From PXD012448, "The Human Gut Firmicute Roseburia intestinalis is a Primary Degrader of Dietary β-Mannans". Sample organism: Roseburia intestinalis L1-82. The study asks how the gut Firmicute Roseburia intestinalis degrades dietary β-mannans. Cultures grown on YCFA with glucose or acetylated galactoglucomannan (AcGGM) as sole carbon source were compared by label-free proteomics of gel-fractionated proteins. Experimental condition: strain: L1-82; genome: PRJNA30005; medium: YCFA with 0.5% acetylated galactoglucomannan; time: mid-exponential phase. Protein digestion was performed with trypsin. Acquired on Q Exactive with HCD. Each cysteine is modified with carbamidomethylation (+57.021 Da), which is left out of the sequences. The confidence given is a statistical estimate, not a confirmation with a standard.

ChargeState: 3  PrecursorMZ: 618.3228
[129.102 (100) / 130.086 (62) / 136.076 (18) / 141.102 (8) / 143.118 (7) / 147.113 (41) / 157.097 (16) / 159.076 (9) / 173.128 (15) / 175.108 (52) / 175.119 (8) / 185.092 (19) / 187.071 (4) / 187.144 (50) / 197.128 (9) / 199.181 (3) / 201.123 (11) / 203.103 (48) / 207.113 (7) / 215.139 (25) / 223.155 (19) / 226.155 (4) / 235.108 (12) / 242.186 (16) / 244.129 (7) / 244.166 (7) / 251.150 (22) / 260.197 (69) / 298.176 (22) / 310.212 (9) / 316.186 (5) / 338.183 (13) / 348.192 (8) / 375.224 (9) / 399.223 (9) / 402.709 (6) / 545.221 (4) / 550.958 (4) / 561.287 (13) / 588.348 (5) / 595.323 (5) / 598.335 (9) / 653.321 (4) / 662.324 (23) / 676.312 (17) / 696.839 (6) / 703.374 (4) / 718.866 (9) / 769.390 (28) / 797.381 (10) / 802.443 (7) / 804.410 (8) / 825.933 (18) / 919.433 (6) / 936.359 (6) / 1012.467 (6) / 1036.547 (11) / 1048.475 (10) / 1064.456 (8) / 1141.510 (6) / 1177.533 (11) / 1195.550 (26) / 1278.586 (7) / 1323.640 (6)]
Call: TTITIKFEDKDADDLK - secure
Molecular formula: C81H133N19O30 | Precursor error: -0.0 ppm | Intensity explained: 74% | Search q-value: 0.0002 | Residues the ladder does not order: A12-D13
Fragment assignments:
- 147.113: y1
- 260.197: y2
- 375.224: y3
- 561.287: y5
- 676.312: y6
- 804.410: y7
- 402.709: y7²⁺
- 919.433: y8
- 1048.475: y9
- 1195.550: y10
- 1323.640: y11
- 662.324: y11²⁺
- 718.866: y12²⁺
- 769.390: y13²⁺
- 825.933: y14²⁺
- 550.958: y14³⁺
- 203.103: b2
- 316.186: b3
- 797.381: b14²⁺
- 129.102: y1-H2O
- 130.086: y1-NH3
- 242.186: y2-H2O
- 1177.533: y10-H2O
- 653.321: y11-H2O²⁺
- 185.092: b2-H2O
- 298.176: b3-H2O
- 399.223: b4-H2O
- 175.108: a2
- 159.076: internal DA-CO
- 187.071: internal DA
- 187.144: internal TI-CO
- 197.128: internal TI-H2O
- 215.139: internal TI
- 244.129: internal DK